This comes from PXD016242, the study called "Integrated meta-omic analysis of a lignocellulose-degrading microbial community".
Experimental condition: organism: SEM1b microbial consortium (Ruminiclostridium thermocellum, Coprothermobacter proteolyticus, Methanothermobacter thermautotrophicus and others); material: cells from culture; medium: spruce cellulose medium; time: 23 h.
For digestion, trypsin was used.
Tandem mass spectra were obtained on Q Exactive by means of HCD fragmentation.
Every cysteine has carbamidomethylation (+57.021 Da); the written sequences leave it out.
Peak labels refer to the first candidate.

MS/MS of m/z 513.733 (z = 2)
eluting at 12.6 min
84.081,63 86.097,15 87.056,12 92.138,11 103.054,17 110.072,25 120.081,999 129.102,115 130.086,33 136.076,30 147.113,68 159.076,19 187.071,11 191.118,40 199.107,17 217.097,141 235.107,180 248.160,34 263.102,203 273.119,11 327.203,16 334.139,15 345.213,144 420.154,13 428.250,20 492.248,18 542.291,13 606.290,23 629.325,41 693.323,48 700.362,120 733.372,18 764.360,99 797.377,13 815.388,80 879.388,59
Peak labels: {"147.113": "y1", "248.160": "y2", "345.213": "y3", "492.248": "y4", "606.290": "y5", "693.323": "y6", "764.360": "y7", "879.388": "y8", "263.102": "b2", "334.139": "b3", "129.102": "y1-H2O", "130.086": "y1-NH3", "327.203": "y3-H2O", "428.250": "y4-CH4SO", "542.291": "y5-CH4SO", "629.325": "y6-CH4SO", "700.362": "y7-CH4SO", "815.388": "y8-CH4SO", "235.107": "a2", "159.076": "int. AS", "187.071": "int. DA", "199.107": "int. PT", "273.119": "int. ASN", "420.154": "int. ASNM(ox)", "84.081": "K-NH3 immonium", "87.056": "N immonium", "120.081": "F immonium"}
First choice: FDASNM(ox)PTK (prob. 0.99)
Chemical formula: C43H67N11O16S; Calculated mass: 1025.4488 Da; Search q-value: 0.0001; Species: Acetivibrio thermocellus